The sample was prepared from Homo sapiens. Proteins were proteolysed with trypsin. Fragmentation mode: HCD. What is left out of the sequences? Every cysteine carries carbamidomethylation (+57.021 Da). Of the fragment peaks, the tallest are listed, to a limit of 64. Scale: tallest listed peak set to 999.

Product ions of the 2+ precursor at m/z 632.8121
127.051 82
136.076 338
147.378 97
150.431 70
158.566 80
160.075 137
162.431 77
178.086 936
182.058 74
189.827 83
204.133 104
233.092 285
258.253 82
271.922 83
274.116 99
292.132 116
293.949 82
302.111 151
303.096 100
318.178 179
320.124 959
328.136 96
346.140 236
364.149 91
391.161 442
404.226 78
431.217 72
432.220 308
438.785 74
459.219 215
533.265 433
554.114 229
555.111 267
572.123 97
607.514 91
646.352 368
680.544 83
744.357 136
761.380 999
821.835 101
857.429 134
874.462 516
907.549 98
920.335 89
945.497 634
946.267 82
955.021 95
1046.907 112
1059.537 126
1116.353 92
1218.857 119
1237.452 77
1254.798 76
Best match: (+42.01)-YNALDLTNNGK
Match confidence: 99%
Molecular formula: C54H85N15O20
Theoretical neutral mass: 1263.6095 Da
Precursor error: +0.1 ppm
Intensity explained: 64%
Backbone bonds with an ion: 9 of 10
From protein: Apolipoprotein B-100 (APOB, P04114)
Position in protein: 1803-1813
Precursor neutral mass: 1263.610 Da
Residues the ladder does not order: G10-K11
Interpreted peaks:
mz,ion
136.076,immonium Y
178.086,a1
204.133,y2
292.132,a2
302.111,b2-18
303.096,b2-17
318.178,y3
320.124,b2
391.161,b3
432.220,y4
533.265,y5
646.352,y6
744.357,y7-17
761.380,y7
857.429,y8-17
874.462,y8
945.497,y9
1059.537,y10